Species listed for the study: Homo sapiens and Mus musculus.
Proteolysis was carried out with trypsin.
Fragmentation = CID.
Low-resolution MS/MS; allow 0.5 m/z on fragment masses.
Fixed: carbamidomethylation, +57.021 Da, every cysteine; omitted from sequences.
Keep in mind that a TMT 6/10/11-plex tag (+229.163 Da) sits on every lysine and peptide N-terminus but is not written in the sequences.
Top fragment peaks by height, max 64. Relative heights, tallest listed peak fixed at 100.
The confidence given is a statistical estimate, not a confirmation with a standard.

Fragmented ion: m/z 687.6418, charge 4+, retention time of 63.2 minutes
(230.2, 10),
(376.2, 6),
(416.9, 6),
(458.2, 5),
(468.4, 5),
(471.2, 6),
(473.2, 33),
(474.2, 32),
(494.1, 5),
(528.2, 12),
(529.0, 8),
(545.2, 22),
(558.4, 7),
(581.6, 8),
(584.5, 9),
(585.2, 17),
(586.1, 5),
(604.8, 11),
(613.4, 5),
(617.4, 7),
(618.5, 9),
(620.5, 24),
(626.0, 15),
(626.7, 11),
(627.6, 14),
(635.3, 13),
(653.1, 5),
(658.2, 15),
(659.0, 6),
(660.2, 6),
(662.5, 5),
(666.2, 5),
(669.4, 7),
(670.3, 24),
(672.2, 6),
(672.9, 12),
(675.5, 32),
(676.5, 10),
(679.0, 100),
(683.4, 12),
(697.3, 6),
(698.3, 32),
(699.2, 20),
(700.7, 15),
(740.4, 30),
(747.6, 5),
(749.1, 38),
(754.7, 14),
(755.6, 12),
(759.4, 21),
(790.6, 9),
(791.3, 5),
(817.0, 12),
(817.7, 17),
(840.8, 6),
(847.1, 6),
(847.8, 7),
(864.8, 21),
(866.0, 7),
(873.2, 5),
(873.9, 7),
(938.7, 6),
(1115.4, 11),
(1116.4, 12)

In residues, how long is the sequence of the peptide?
Residue count: 18.

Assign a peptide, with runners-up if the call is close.
DLAETNNQHQQALKPQPK
Estimated probability: 0.99

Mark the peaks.
473.2 -> y2, 698.3 -> y4, 740.4 -> y15³⁺, 620.5 -> y7²⁺, 545.2 -> y10³⁺, 759.4 -> b5, 626.0 -> y12³⁺, 658.2 -> b4, 754.7 -> b11²⁺, 683.4 -> prec-H2O⁴⁺, 817.0 -> y10²⁺, 528.2 -> y5²⁺, 1115.4 -> b8, 790.6 -> b12²⁺, 847.1 -> b13²⁺, 376.2 -> y1, 458.2 -> b2

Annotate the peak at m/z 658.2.
Peak m/z 658.2 -> b4: the first 4 residues (DLAE), charge 1+.

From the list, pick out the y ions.
y1, y2, y4, y5, y7, y10, y12 and y15.